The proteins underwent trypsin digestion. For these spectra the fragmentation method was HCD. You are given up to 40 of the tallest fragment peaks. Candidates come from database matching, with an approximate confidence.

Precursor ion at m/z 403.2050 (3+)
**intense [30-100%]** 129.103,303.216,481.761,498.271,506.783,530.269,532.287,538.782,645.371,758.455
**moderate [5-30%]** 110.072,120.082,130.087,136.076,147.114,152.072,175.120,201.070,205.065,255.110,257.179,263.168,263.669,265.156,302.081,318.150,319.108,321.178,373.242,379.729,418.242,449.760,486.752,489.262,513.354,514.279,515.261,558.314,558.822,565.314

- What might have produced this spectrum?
  MNGM[Oxidation]LLNDRK
Match confidence: 98%
Other possibilities: nothing close

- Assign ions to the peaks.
    147.114 y1
  303.216 y2
  418.242 y3
  532.287 y4
  645.371 y5
  758.455 y6
  379.729 y6++
  481.761 y8++
  538.782 y9++
  129.103 y1-H2O
  130.087 y1-NH3
  514.279 y4-H2O
  515.261 y4-NH3
  449.760 y8-CH4SO++
  506.783 y9-CH4SO++
  530.269 y9-NH3++
  205.065 internal GM[Oxidation]
  318.150 internal GM[Oxidation]L
  319.108 internal NGM[Oxidation]